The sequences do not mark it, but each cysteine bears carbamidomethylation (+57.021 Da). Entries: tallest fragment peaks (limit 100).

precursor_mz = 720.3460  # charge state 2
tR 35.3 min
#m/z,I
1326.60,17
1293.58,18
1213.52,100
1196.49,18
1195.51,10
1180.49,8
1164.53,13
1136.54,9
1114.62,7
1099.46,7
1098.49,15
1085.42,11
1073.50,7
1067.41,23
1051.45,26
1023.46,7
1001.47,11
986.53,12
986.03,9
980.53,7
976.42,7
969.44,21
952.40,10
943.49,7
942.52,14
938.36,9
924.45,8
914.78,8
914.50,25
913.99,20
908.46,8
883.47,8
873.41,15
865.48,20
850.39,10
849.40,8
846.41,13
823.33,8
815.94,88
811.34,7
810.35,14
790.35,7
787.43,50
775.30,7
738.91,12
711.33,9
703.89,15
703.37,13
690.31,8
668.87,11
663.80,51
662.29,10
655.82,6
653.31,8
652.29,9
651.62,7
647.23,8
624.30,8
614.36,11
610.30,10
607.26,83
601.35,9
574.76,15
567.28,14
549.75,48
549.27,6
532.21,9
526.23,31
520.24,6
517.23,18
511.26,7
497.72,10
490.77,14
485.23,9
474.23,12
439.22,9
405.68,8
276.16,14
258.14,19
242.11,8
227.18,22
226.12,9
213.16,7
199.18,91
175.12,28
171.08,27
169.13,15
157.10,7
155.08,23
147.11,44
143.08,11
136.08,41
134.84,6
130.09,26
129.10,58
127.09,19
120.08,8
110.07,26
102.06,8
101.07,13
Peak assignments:
- y1, 147.11
- y2, 276.16
- y3, 439.22
- y4, 567.28
- y7, 969.44
- y7²⁺, 485.23
- y8, 1098.49
- y8²⁺, 549.75
- y9, 1213.52
- y9²⁺, 607.26
- y10, 1326.60
- y10²⁺, 663.80
- b2, 227.18
- b7, 873.41
- b8, 1001.47
- b9, 1164.53
- b10, 1293.58
- y1-H2O, 129.10
- y1-NH3, 130.09
- y2-H2O, 258.14
- y4-H2O, 549.27
- y9-H2O, 1195.51
- y9-NH3, 1196.49
- a2, 199.18
- a9, 1136.54
- Imm-Q, 101.07
- Imm-E, 102.06
- Imm-Y, 136.08
Leading candidate: ILN[Deamidated]EMRDQYEK (confidence 99%)
Modifications: deamidation on N3
Elemental formula: C61H98N16O22S
Calculated monoisotopic mass: 1438.6762 Da
Share of listed intensity explained: 46%
Cleavages seen: 8 of 10
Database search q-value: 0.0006
Order not shown by the fragments: M5-D7

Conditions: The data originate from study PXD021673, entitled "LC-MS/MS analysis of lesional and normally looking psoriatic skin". The sample was obtained from Homo sapiens. Digestion protease: trypsin. MS instrument: Q Exactive | fragmentation: HCD.